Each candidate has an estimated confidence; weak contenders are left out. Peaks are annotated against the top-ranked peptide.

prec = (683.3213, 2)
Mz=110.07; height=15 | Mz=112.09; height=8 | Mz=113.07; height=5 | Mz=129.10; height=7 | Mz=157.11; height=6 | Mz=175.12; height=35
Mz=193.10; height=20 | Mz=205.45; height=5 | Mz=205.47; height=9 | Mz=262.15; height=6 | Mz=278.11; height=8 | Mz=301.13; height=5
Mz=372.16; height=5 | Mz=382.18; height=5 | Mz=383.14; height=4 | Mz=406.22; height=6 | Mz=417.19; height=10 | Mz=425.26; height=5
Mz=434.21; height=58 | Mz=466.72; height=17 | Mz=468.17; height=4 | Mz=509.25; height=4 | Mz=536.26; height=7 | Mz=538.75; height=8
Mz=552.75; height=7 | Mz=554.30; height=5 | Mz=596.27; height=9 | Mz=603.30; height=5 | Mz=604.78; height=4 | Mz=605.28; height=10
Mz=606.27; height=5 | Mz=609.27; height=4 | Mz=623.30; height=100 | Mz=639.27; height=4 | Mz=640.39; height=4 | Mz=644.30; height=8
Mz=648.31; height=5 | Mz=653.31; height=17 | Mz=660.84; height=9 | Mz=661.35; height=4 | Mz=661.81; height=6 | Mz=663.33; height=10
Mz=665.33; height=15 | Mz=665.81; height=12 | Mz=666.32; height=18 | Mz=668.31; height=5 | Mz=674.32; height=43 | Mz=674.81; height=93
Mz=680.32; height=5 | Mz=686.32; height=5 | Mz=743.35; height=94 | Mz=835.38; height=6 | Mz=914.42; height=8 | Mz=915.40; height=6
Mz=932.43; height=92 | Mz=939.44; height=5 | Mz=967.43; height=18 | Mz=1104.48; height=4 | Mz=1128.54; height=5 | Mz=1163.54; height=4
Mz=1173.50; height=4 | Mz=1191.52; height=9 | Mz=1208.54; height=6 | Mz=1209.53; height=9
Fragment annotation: {"y1 +R": 175.12, "y2 +S": 262.15, "y5 +SHH": 623.30, "y7 +PD": 835.38, "y8 +P": 932.43, "y8++": 466.72, "b2 +[Carbamidomethyl]-YG": 278.11, "b3 +R": 434.21, "b6 +PPD": 743.35, "b8 +SH": 967.43, "b9 +H": 1104.48, "b9++": 552.75, "b10 +S": 1191.52, "b10++": 596.27, "y1-H2O": 157.11, "y3-NH3": 382.18, "y5-H2O": 605.28, "y5-NH3": 606.27, "y8-H2O": 914.42, "y8-NH3": 915.40, "y9-NH3++": 536.26, "y10-NH3": 1128.54, "b3-NH3": 417.19, "b10-H2O": 1173.50, "a1": 193.10, "a3": 406.22, "a8": 939.44, "prec-H2O++": 674.32, "prec-NH3++": 674.81, "immonium H": 110.07, "immonium R-NH3": 112.09}
Best candidate: [Carbamidomethyl]-YGRPPDSHHSR (0.75)
Precursor neutral mass: 1364.628 Da

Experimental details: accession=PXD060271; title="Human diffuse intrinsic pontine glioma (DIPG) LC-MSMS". The sample was taken from Homo sapiens. Recorded for this sample: material: cells; extract: anti-Flag immunoprecipitation. The protease here was trypsin. Instrument: Q Exactive HF; fragmentation: HCD.